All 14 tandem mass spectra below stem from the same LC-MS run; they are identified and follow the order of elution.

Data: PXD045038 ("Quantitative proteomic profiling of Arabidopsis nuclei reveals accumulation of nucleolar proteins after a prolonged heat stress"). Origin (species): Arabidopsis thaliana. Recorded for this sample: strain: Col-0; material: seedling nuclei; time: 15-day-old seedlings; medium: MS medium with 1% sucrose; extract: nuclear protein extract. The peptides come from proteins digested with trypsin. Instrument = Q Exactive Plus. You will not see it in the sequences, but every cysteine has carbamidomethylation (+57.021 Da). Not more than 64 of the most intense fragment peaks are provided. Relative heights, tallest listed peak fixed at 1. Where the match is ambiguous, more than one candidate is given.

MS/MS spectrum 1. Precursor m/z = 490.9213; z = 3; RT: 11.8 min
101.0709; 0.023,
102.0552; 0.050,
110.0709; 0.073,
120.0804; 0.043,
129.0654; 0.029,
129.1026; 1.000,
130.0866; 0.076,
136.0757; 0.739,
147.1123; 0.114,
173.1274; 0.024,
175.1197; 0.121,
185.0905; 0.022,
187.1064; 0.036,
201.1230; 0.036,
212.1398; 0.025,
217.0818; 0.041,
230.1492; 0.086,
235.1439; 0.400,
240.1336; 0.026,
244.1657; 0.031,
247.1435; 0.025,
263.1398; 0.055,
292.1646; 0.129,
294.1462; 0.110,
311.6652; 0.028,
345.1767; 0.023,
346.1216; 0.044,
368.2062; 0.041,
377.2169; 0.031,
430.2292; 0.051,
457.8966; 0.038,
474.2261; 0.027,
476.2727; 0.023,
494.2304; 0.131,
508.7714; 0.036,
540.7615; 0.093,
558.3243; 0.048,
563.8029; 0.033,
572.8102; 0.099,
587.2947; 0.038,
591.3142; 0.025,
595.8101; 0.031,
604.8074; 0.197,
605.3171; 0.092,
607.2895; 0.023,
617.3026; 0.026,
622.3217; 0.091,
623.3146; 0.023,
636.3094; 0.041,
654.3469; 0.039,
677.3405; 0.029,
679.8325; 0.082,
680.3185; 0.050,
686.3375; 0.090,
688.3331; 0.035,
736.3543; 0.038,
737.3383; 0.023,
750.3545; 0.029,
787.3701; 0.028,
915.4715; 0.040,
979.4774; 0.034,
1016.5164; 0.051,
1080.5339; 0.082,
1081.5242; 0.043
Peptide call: VYKTDEIKAEM[+15.9949]K [0.99]
PTMs: oxidation on M11
Molecular formula: C64H107N15O22S
Ions assigned:
147.11 y1
294.15 y2
494.23 y4
622.32 y5
311.67 y5++
368.21 y6++
979.48 y8
1080.53 y9
540.76 y9++
604.81 y10++
686.34 y11++
457.90 y11+++
263.14 b2
736.35 b6
129.10 y1-H2O
130.09 y1-NH3
230.15 y2-CH4SO
430.23 y4-CH4SO
558.32 y5-CH4SO
915.47 y8-CH4SO
572.81 y10-CH4SO++
595.81 y10-H2O++
654.35 y11-CH4SO++
677.34 y11-H2O++
235.14 a2
217.08 int TD
292.16 int YK
345.18 int KTD
346.12 int TDE
102.06 imm E
136.08 imm Y

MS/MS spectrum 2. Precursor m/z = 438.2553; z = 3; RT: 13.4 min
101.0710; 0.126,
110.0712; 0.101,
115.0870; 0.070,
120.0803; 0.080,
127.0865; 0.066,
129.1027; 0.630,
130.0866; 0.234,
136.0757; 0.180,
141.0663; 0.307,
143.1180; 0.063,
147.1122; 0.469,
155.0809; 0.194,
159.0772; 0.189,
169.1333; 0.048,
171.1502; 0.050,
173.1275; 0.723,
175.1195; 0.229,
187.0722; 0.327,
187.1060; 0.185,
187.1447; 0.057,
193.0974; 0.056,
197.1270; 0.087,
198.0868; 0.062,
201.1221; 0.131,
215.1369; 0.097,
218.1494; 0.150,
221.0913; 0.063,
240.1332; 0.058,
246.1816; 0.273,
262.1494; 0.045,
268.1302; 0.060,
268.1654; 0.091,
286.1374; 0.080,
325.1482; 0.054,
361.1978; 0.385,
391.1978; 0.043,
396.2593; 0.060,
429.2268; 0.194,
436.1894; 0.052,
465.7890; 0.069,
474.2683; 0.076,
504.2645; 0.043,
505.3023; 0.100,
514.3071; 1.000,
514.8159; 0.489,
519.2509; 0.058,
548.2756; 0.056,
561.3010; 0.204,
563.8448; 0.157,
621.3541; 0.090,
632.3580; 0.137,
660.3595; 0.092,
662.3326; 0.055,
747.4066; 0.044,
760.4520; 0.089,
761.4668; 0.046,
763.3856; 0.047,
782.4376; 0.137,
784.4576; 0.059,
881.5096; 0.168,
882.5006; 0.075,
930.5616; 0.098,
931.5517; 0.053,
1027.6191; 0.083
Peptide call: ADVPGLKKEEVK [0.99]
PTMs: none
Molecular formula: C58H101N15O19
Ions assigned:
147.11 y1
246.18 y2
504.26 y4
632.36 y5
760.45 y6
930.56 y8
465.79 y8++
1027.62 y9
514.31 y9++
563.84 y10++
621.35 y11++
187.07 b2
286.14 b3
129.10 y1-H2O
130.09 y1-NH3
505.30 y9-H2O++
268.13 b3-H2O
159.08 a2
268.17 int PGL
396.26 int PGLK

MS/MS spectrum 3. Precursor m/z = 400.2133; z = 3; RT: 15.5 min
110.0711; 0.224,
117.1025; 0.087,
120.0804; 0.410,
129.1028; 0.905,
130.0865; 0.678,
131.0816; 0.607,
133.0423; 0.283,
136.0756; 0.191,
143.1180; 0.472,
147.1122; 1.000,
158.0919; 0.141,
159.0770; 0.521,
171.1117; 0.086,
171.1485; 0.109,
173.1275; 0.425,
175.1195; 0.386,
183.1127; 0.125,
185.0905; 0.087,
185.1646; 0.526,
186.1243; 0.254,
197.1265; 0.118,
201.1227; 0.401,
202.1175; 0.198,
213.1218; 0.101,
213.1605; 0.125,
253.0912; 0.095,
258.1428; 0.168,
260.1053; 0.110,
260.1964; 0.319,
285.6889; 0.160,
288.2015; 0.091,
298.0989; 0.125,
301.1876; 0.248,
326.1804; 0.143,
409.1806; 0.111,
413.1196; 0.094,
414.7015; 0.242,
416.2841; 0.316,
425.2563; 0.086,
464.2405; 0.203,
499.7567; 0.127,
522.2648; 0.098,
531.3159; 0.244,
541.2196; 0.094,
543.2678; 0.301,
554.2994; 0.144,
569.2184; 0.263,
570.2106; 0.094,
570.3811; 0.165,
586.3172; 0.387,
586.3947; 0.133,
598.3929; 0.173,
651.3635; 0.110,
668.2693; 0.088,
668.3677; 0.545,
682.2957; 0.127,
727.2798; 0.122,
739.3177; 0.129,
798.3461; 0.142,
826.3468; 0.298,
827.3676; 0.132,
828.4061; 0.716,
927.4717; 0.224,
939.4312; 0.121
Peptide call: ISAVCHDGVLK [0.99]
PTMs: only the fixed ones
Molecular formula: C51H87N15O16S
Taxon: Arabidopsis thaliana
Ions assigned:
147.11 y1
260.20 y2
416.28 y4
531.32 y5
668.37 y6
828.41 y7
414.70 y7++
927.47 y8
464.24 y8++
499.76 y9++
543.27 y10++
201.12 b2
939.43 b9
129.10 y1-H2O
130.09 y1-NH3
326.18 y6-NH3++
183.11 b2-H2O
173.13 a2
258.14 int SAV
409.18 int HDGV
413.12 int CHD
110.07 imm H
133.04 imm C(cam)

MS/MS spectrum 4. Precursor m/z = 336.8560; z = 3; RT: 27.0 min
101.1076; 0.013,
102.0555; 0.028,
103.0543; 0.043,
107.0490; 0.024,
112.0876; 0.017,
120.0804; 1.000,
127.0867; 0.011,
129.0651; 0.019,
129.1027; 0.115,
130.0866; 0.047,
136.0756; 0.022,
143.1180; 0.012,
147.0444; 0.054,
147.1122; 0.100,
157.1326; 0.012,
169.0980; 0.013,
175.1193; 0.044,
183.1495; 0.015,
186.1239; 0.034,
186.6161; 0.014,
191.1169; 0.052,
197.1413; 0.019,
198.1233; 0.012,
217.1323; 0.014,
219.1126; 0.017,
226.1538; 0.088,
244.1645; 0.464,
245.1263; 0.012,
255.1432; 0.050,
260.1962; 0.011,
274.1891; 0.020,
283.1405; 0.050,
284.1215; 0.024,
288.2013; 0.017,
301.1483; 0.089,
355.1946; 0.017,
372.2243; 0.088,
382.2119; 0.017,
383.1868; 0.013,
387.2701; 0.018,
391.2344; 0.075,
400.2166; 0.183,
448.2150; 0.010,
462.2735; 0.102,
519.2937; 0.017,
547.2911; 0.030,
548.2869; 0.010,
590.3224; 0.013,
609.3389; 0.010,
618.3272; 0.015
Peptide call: KGDVFAFPK [0.99]
PTMs: none
Molecular formula: C49H73N11O12
Ions assigned:
147.11 y1
244.16 y2
391.23 y3
462.27 y4
609.34 y5
186.12 b2
301.15 b3
400.22 b4
547.29 b5
618.33 b6
129.10 y1-H2O
130.09 y1-NH3
226.15 y2-H2O
169.10 b2-NH3
283.14 b3-H2O
284.12 b3-NH3
382.21 b4-H2O
383.19 b4-NH3
101.11 a1
372.22 a4
519.29 a5
191.12 int FA-CO
217.13 int FP-CO
219.11 int FA
245.13 int FP
120.08 imm F

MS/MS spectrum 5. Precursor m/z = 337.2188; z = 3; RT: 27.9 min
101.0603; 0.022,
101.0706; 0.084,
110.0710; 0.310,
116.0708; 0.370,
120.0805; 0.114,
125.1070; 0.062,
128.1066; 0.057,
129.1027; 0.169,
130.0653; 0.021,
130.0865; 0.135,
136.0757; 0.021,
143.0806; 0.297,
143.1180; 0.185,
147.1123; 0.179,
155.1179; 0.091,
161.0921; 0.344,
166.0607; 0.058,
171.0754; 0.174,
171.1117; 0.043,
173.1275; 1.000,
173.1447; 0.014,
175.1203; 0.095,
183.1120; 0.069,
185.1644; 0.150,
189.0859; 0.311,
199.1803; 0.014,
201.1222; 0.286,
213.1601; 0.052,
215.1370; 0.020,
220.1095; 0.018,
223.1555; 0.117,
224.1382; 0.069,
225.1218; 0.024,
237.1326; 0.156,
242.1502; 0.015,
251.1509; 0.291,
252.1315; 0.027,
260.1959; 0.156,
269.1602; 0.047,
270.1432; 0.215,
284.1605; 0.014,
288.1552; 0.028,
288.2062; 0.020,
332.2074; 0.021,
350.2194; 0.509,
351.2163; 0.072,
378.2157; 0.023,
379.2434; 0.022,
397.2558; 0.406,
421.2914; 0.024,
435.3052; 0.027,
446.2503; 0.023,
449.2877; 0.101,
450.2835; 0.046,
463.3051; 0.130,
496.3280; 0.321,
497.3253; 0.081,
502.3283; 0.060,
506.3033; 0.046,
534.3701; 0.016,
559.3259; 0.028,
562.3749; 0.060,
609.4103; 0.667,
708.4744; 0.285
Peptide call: LSTVLVHLK [0.99]
PTMs: none
Molecular formula: C47H84N12O12
Ions assigned:
147.11 y1
260.20 y2
397.26 y3
496.33 y4
609.41 y5
708.47 y6
201.12 b2
129.10 y1-H2O
130.09 y1-NH3
379.24 y3-H2O
183.11 b2-H2O
284.16 b3-H2O
173.13 a2
161.09 int ST-CO
171.08 int ST-H2O
185.16 int VL-CO
189.09 int ST
213.16 int VL
223.16 int HL-CO
237.13 int VH
251.15 int HL
270.14 int STV-H2O
288.16 int STV
350.22 int LVH
449.29 int VLVH
110.07 imm H

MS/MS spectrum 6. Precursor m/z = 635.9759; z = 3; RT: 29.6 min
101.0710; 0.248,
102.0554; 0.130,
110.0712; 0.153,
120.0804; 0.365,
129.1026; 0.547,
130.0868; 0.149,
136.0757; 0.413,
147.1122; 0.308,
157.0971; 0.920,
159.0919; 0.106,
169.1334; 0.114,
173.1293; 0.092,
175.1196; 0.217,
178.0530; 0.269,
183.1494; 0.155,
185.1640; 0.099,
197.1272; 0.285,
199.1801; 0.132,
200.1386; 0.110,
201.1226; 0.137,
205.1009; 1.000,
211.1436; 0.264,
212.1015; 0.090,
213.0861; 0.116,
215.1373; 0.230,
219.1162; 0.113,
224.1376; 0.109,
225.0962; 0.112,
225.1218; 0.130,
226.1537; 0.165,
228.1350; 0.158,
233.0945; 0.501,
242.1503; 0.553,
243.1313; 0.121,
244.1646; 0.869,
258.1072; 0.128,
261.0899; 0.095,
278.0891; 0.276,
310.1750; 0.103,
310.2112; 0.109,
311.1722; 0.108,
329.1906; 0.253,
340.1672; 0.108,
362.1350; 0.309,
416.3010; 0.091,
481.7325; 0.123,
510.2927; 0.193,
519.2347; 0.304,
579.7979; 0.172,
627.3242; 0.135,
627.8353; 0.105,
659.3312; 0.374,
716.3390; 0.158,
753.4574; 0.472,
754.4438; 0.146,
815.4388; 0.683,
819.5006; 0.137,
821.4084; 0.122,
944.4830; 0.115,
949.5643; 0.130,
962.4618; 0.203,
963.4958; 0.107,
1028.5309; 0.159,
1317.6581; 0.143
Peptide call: TMEINPDNGIM[+15.9949]EELRK [0.90]
PTMs: oxidation on M11
Molecular formula: C78H132N22O29S2
Ions assigned:
147.11 y1
416.30 y3
821.41 y6
1317.66 y11
659.33 y11++
716.34 y12++
233.09 b2
362.14 b3
129.10 y1-H2O
130.09 y1-NH3
200.14 y3-NH3++
627.32 y11-CH4SO++
205.10 a2
102.06 imm E

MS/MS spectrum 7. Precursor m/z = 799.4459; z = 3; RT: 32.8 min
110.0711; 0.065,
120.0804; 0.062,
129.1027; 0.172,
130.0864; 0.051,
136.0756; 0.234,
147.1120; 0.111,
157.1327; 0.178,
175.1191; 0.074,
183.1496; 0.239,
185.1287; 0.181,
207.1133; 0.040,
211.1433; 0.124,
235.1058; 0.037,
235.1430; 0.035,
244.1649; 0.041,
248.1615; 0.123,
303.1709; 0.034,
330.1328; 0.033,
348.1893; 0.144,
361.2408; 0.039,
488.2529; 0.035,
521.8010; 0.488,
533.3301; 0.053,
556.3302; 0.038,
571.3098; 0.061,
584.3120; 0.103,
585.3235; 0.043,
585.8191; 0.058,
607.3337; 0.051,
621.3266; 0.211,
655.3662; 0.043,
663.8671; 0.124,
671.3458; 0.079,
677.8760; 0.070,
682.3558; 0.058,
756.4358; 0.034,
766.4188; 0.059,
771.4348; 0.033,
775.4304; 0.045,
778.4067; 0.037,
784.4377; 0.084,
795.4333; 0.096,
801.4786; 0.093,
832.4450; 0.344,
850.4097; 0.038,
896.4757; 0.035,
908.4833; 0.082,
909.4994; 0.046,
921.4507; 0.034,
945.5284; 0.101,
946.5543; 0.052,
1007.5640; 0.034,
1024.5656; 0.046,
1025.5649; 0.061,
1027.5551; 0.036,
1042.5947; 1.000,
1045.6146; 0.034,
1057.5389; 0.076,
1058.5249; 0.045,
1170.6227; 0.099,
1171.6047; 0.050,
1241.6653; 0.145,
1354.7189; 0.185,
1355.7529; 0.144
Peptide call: IAYVHSLKEEAIPIGNQTAITK [0.99]
PTMs: none
Molecular formula: C108H178N28O33
Ions assigned:
147.11 y1
248.16 y2
361.24 y3
533.33 y5
775.43 y7
832.45 y8
945.53 y9
1042.59 y10
521.80 y10++
1355.75 y13
185.13 b2
348.19 b3
584.31 b5
671.35 b6
784.44 b7
1170.62 b10
585.82 b10++
1241.67 b11
621.33 b11++
1354.72 b12
677.88 b12++
129.10 y1-H2O
130.09 y1-NH3
1025.56 y10-NH3
766.42 b7-H2O
1024.57 b9-NH3
157.13 a2
756.44 a7
183.15 int IP-CO
207.11 int AY-CO
211.14 int IP
235.11 int AY
110.07 imm H
136.08 imm Y

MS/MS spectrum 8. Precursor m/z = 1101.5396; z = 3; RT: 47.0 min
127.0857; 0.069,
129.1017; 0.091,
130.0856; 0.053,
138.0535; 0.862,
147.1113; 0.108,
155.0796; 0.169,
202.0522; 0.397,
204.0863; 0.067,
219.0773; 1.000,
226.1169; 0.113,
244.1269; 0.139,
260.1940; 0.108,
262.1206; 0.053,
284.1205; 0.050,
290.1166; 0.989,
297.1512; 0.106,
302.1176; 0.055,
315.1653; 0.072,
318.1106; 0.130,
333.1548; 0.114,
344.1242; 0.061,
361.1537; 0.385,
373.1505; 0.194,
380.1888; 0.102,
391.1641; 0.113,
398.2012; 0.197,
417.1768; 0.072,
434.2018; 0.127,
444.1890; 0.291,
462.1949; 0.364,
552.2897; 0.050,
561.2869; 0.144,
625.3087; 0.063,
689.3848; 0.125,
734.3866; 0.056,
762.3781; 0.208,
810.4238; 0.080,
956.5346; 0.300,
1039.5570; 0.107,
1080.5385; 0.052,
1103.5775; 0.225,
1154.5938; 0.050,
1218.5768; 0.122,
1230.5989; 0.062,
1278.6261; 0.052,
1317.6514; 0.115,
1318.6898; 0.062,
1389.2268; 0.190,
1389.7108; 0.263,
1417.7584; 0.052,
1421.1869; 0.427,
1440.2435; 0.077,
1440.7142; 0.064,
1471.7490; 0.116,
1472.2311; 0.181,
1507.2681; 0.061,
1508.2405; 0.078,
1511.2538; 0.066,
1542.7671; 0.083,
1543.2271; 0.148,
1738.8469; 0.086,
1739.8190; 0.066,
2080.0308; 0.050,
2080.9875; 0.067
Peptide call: AM[+15.9949]AATPADVIEHPNAYAFVVDM[+15.9949]PGIKGDEIK [0.90]
PTMs: oxidation on M2 and oxidation on M22
Molecular formula: C146H228N36O47S2
Taxon: Arabidopsis thaliana
Ions assigned:
147.11 y1
260.19 y2
561.29 y5
689.38 y6
956.53 y9
1103.58 y10
552.29 y10++
1317.65 y12
2080.03 y19
1421.19 y26++
1471.75 y27++
1507.27 y28++
1542.77 y29++
219.08 b2
290.12 b3
361.15 b4
462.19 b5
1739.82 b17
129.10 y1-H2O
130.09 y1-NH3
244.13 y4-NH3++
1154.59 y11-CH4SO
155.08 b2-CH4SO
226.12 b3-CH4SO
398.20 b5-CH4SO
444.19 b5-H2O
262.12 a3
434.20 a5
284.12 int PAD
302.12 int M[+15.9949]PG
380.19 int IEH
391.16 int M[+15.9949]AAT

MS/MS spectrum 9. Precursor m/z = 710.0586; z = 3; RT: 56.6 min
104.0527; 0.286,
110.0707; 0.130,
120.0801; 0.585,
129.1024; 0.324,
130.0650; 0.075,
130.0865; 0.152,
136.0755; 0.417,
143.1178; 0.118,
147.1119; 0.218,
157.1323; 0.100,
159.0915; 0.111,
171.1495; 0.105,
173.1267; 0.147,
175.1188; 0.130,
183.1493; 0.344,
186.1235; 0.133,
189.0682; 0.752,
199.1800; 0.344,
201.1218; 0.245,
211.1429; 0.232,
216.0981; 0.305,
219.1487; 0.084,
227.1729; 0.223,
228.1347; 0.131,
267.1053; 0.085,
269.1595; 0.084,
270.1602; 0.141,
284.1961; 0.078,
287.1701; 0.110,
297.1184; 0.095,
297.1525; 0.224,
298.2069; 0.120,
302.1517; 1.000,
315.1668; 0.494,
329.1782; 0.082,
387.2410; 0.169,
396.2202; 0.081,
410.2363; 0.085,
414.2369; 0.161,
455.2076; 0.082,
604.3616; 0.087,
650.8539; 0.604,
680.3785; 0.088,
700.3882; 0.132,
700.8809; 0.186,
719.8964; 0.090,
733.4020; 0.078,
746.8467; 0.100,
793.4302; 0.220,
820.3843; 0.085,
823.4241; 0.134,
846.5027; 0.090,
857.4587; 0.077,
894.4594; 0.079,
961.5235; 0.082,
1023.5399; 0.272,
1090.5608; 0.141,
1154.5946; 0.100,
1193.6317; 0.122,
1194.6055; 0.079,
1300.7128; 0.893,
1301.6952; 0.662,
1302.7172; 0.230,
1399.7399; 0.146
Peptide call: MGLINTVVPLEDLEKETVK [0.99]
PTMs: none
Molecular formula: C94H162N22O31S
Ions assigned:
147.11 y1
604.36 y5
733.40 y6
846.50 y7
961.52 y8
1090.56 y9
1300.71 y11
650.85 y11++
700.39 y12++
857.46 y15++
189.07 b2
302.15 b3
129.10 y1-H2O
130.09 y1-NH3
284.20 int GLI
297.15 int NTV-H2O
315.17 int NTV
329.18 int INT
104.05 imm M

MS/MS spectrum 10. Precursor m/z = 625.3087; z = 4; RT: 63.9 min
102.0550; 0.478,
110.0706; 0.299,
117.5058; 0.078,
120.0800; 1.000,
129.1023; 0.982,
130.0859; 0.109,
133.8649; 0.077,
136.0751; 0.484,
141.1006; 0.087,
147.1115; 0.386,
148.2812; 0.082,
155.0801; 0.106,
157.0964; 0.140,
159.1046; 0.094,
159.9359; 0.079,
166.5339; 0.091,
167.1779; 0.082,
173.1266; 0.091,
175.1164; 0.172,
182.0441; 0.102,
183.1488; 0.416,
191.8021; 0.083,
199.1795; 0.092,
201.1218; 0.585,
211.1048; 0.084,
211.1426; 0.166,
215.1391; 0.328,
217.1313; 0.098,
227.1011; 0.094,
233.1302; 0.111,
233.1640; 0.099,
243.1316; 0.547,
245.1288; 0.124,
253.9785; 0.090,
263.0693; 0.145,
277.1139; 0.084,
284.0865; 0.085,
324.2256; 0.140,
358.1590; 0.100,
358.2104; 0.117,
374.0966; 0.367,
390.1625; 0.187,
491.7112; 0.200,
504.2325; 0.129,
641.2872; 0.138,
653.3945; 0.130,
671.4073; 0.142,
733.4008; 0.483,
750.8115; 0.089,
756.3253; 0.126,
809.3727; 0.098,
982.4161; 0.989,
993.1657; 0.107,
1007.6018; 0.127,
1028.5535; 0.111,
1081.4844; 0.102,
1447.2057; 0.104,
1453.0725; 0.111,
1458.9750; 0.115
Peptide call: FPIISILEDM[+15.9949]LEVPEDHNNEK [0.90]
PTMs: oxidation on M10
Molecular formula: C110H172N26O38S
Taxon: Arabidopsis thaliana
Ions assigned:
147.11 y1
504.23 y4
756.33 y6
982.42 y8
491.71 y8++
1081.48 y9
245.13 b2
358.21 b3
671.41 b6
1028.55 b9
129.10 y1-H2O
130.09 y1-NH3
653.39 b6-H2O
217.13 a2
324.23 int PII
358.16 int LED
102.06 imm E
110.07 imm H
120.08 imm F

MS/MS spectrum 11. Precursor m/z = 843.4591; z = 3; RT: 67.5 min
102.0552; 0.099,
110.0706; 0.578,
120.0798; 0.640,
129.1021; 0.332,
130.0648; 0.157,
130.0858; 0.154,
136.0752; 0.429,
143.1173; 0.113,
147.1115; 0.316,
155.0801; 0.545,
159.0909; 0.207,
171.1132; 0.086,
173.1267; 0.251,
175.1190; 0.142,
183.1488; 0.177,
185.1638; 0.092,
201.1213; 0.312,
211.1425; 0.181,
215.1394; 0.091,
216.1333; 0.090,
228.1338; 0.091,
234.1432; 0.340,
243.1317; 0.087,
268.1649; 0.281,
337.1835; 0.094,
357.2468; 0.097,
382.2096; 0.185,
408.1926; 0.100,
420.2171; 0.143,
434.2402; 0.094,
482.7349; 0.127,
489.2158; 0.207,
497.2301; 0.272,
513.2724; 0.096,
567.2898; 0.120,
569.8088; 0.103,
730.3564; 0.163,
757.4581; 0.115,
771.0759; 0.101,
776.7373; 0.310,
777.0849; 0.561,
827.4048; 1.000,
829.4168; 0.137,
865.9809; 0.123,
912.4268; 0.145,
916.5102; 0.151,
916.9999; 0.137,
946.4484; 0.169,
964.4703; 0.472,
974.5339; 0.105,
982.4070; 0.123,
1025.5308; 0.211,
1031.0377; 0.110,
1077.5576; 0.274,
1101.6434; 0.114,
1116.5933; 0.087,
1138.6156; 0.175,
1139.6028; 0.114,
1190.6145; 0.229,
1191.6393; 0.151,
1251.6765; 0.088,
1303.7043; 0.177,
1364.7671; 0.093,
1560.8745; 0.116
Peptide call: LSPGLNDTGISGIILLHPYFWSK [0.99]
PTMs: none
Molecular formula: C120H182N28O32
Taxon: Arabidopsis thaliana
Ions assigned:
147.11 y1
234.14 y2
420.22 y3
567.29 y4
730.36 y5
827.40 y6
964.47 y7
482.73 y7++
1077.56 y8
1190.61 y9
1303.70 y10
1560.87 y13
865.98 y15++
916.51 y16++
1031.04 y18++
201.12 b2
1191.64 b22++
129.10 y1-H2O
130.09 y1-NH3
216.13 y2-H2O
946.45 y7-H2O
337.18 b4-H2O
1139.60 b21-NH3++
173.13 a2
143.12 int GL-CO
155.08 int PG
171.11 int GL
228.13 int LN
268.16 int PGL
382.21 int PGLN
408.19 int PYF
497.23 int PGLND
110.07 imm H
120.08 imm F
136.08 imm Y
159.09 imm W

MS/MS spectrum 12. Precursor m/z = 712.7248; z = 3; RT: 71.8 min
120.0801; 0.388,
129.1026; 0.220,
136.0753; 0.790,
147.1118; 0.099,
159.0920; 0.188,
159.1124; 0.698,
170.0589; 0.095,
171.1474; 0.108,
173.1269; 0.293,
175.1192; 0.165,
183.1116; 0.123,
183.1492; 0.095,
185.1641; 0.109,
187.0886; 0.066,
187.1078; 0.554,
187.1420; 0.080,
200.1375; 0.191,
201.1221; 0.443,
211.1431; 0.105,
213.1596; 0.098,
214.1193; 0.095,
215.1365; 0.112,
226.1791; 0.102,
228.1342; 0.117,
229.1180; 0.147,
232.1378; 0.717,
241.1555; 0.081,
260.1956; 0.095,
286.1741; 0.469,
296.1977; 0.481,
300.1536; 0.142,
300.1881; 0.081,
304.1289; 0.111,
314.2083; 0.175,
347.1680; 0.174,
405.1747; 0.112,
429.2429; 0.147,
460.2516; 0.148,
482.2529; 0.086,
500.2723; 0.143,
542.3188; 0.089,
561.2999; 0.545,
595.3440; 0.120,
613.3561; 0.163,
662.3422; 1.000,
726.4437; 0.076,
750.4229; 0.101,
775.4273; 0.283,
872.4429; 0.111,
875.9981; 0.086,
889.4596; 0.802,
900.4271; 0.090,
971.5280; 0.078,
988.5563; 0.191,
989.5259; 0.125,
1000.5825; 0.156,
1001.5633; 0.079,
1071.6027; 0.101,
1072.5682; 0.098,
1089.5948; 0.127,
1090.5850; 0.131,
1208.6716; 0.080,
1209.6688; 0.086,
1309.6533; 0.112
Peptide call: ISLVEALTGYTVNLTTLDGR [0.99]
PTMs: none
Molecular formula: C94H158N24O32
Ions assigned:
175.12 y1
232.14 y2
347.17 y3
460.25 y4
561.30 y5
662.34 y6
775.43 y7
889.46 y8
988.56 y9
1089.59 y10
1309.65 y12
201.12 b2
314.21 b3
542.32 b5
613.36 b6
726.44 b7
872.44 y8-NH3
971.53 y9-NH3
1072.57 y10-NH3
183.11 b2-H2O
296.20 b3-H2O
595.34 b6-H2O
173.13 a2
185.16 int LV-CO
200.14 int NL-CO
213.16 int LV
214.12 int VN
228.13 int NL
229.12 int VE
286.17 int ALT
300.15 int VEA
136.08 imm Y

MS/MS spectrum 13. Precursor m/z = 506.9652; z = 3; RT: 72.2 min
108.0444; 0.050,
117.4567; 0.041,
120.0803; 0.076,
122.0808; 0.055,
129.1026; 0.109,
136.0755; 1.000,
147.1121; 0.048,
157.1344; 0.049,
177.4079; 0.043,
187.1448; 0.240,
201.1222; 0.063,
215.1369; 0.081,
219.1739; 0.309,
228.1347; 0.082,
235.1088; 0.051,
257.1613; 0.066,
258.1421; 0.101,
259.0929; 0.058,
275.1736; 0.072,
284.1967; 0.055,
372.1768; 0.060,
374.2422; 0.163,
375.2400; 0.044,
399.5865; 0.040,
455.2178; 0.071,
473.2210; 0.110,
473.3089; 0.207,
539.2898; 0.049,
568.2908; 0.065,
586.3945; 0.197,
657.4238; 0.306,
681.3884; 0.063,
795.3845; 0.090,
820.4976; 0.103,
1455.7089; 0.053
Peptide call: TLEEILYALVVQK [0.99]
PTMs: none
Molecular formula: C71H119N15O21
Ions assigned:
147.11 y1
275.17 y2
374.24 y3
473.31 y4
586.39 y5
657.42 y6
820.50 y7
215.14 b2
473.22 b4
129.10 y1-H2O
257.16 y2-H2O
258.14 y2-NH3
455.22 b4-H2O
568.29 b5-H2O
681.39 b6-H2O
187.14 a2
228.13 int VQ
235.11 int YA
259.09 int EE
284.20 int ALV
372.18 int LEE
136.08 imm Y

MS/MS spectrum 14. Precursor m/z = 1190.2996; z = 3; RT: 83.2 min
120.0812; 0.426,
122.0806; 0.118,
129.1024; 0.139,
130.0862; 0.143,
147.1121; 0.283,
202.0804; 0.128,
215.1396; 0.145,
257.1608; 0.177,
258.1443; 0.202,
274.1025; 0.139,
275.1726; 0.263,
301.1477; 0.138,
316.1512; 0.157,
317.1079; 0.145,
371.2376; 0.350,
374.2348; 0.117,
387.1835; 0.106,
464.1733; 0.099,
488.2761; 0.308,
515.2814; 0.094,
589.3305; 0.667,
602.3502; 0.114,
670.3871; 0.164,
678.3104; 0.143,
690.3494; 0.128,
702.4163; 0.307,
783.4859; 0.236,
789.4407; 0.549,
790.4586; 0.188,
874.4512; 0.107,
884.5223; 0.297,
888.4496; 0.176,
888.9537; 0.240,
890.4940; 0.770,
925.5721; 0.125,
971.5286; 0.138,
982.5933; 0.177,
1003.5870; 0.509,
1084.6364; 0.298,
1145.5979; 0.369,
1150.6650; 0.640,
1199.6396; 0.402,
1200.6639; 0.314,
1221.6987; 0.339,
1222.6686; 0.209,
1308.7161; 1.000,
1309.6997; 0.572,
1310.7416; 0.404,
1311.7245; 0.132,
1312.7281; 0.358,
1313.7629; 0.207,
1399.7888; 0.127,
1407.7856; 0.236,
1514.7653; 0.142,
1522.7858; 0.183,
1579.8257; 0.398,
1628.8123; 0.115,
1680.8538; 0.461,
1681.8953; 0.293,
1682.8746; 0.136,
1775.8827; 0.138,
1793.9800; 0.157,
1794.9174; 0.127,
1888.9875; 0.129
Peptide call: LTRPTTLTSLDLSDNFLTGDVSAFLTSLTNVQK [0.99]
PTMs: none
Molecular formula: C157H258N40O54
Taxon: Arabidopsis thaliana
Ions assigned:
147.11 y1
275.17 y2
374.23 y3
488.28 y4
589.33 y5
702.42 y6
789.44 y7
890.49 y8
1003.59 y9
1150.67 y10
1221.70 y11
1308.72 y12
1407.79 y13
1522.79 y14
1579.83 y15
1680.85 y16
1793.98 y17
215.14 b2
371.24 b3
670.39 b6
783.49 b7
884.52 b8
1084.64 b10
1199.64 b11
1312.73 b12
1399.79 b13
1775.88 b16
888.45 b16++
1888.99 b17
129.10 y1-H2O
130.09 y1-NH3
257.16 y2-H2O
258.14 y2-NH3
602.35 y11-H2O++
274.10 int TGD
316.15 int SLD
317.11 int SDN
120.08 imm F
888.95 b16++ M+1